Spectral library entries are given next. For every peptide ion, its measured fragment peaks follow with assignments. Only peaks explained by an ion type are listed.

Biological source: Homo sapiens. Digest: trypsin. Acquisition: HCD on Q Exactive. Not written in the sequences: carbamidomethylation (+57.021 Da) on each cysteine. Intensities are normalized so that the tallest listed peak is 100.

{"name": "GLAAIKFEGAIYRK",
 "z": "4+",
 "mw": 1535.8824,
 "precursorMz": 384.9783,
 "peak_mz": [120.081, 129.102, 136.076, 143.118, 171.113, 290.184, 466.280, 492.270, 556.316, 579.358, 612.858, 648.380, 650.399, 707.423, 836.456, 837.454, 983.537],
 "RelativeIntensity": [17, 60, 6, 100, 28, 12, 44, 16, 20, 15, 7, 5, 5, 22, 6, 6, 20],
 "ion": ["immonium F", "y1-H2O", "immonium Y", "a2", "b2", "y4++", "y3", "y8++", "y9++", "y4", "y10++", "y11++", "y5", "y6", "y7", "y7 13C", "y8"]}
Conf.: almost certain, 99%

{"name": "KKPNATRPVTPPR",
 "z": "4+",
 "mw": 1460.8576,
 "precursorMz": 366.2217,
 "peak_mz": [129.103, 158.093, 175.119, 185.117, 240.171, 255.147, 272.172, 287.136, 361.965, 362.217, 369.225, 445.263, 462.277, 470.274, 488.292, 497.795, 554.818, 594.338, 603.346, 666.393],
 "RelativeIntensity": [27, 16, 100, 29, 28, 11, 68, 11, 87, 65, 99, 36, 30, 20, 30, 37, 17, 10, 30, 10],
 "ion": ["b2++", "y1-NH3", "y1", "y3++", "b2-NH3", "y2-NH3", "y2", "int NAT", "parent-NH3++++", "parent-NH3++++ 13C", "y3", "y12+++", "y8++", "y4", "b9-NH3++", "y9++", "y10++", "y11-H2O++", "y11++", "y6"]}
Conf.: almost certain, 99%